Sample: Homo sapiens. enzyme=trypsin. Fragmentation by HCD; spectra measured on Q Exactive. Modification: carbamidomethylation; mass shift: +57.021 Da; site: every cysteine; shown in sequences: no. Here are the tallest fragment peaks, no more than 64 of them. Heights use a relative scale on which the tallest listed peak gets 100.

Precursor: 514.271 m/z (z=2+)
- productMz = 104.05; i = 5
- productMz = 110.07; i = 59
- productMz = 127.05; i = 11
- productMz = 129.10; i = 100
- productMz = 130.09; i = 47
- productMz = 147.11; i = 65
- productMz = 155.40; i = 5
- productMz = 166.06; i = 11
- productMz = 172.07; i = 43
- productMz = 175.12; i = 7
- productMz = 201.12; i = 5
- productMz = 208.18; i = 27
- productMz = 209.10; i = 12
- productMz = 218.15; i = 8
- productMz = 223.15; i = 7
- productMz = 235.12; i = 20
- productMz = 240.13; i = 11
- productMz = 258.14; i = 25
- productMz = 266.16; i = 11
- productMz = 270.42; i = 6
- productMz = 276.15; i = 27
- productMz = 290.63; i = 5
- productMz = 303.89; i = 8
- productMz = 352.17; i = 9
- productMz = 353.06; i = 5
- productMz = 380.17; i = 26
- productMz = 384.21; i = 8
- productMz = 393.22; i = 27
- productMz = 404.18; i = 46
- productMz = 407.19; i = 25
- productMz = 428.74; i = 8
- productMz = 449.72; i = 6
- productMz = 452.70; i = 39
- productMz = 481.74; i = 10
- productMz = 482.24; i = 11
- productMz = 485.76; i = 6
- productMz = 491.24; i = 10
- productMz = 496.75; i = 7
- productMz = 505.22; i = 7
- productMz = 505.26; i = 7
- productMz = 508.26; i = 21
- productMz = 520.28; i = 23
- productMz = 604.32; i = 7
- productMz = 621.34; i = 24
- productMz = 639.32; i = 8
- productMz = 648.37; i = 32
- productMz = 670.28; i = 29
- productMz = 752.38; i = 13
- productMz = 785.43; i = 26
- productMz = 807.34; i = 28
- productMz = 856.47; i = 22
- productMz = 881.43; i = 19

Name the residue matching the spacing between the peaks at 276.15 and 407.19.
Subtraction gives 131.04, which matches the residue mass of methionine (M) (131.04).

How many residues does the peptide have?
A total of 9 residues.

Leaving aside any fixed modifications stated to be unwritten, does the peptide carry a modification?
Negative.

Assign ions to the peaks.
147.11: y1
276.15: y2
407.19: y3
520.28: y4
648.37: y5
785.43: y6
393.22: y6^2
856.47: y7
428.74: y7^2
485.76: y8^2
172.07: b2
380.17: b4
508.26: b5
621.34: b6
752.38: b7
881.43: b8
129.10: y1-H2O
130.09: y1-NH3
258.14: y2-H2O
384.21: y6-H2O^2
491.24: b5-NH3
604.32: b6-NH3
352.17: a4
505.26: p-H2O^2
209.10: internal AH
266.16: internal HK
104.05: imm. M
110.07: imm. H

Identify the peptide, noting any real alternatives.
GNAHKIMEK
P(correct): 0.99
Alternatives: none